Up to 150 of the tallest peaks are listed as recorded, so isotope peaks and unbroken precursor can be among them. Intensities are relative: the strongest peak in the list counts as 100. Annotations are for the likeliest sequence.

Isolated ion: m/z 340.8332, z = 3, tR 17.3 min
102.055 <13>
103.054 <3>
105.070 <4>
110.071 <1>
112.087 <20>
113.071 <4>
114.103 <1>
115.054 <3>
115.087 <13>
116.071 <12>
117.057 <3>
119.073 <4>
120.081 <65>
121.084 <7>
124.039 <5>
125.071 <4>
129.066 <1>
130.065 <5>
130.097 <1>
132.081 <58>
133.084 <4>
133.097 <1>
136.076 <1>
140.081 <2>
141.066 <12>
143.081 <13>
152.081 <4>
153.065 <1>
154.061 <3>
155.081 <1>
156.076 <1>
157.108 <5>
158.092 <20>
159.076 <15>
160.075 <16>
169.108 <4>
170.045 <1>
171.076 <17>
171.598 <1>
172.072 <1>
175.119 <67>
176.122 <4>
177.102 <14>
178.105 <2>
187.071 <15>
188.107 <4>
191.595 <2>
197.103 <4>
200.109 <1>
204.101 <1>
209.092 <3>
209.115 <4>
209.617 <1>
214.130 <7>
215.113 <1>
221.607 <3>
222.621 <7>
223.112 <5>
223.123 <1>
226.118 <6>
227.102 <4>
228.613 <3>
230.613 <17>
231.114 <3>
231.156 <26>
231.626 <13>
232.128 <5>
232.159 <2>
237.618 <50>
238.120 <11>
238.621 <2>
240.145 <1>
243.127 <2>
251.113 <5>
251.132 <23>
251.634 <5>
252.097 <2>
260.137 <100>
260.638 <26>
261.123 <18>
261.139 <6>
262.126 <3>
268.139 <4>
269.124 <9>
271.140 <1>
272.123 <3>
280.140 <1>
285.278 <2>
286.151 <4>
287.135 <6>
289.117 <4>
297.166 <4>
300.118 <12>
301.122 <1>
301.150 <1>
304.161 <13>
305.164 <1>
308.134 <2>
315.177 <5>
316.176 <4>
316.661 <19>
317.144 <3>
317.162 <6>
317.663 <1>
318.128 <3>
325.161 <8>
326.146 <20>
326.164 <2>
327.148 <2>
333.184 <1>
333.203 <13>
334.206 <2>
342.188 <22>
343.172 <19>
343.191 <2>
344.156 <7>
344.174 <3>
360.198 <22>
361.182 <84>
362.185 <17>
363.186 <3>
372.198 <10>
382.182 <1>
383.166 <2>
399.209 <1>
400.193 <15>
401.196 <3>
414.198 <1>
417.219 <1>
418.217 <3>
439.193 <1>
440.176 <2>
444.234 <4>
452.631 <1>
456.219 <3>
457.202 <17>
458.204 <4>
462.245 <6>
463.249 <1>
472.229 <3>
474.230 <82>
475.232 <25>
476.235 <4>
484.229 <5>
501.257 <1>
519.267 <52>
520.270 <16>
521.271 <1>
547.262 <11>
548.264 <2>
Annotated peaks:
102.055 → imm(E)
112.087 → imm(R-17)
120.081 → imm(F)
121.084 → imm(F) M+1
143.081 → int(P[Oxidation]G-28)
157.108 → y1-18
158.092 → y1-17
159.076 → a2
171.076 → int(P[Oxidation]G)
175.119 → y1
176.122 → y1 M+1
187.071 → b2
191.595 → b4-18^2
214.130 → int(RG)
228.613 → y4-18^2
237.618 → y4^2
238.120 → y4^2 M+1
238.621 → y4^2 M+2
261.123 → int(FP[Oxidation])
262.126 → int(FP[Oxidation]) M+1
286.151 → y2-18
287.135 → y2-17
300.118 → int(P[Oxidation]GE)
301.122 → int(P[Oxidation]GE) M+1
304.161 → y2
305.164 → y2 M+1
315.177 → a3
325.161 → b3-18
326.146 → b3-17
326.164 → b3-18 M+1
327.148 → b3-17 M+1
343.172 → b3
344.156 → y3-17
344.174 → b3 M+1
361.182 → y3
362.185 → y3 M+1
363.186 → y3 M+2
372.198 → a4
382.182 → b4-18
383.166 → b4-17
400.193 → b4
401.196 → b4 M+1
456.219 → y4-18
457.202 → y4-17
458.204 → y4-17 M+1
474.230 → y4
475.232 → y4 M+1
476.235 → y4 M+2
519.267 → a5
520.270 → a5 M+1
521.271 → a5 M+2
547.262 → b5
548.264 → b5 M+1
ID: GERGFP[Oxidation]GER (90%)
PTMs: oxidation on P6 | Monoisotopic mass: 1019.4785 Da | Share of listed intensity explained: 56% | Precursor neutral mass: 1019.478 Da | Order not shown by the fragments: G1-E2

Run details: This one is from Homo sapiens. The sample: material: normal palmar fascia explant tissue; clinical group: normal (carpal tunnel surgery control). The proteins had been digested by trypsin. For these measurements the instrument was Q Exactive.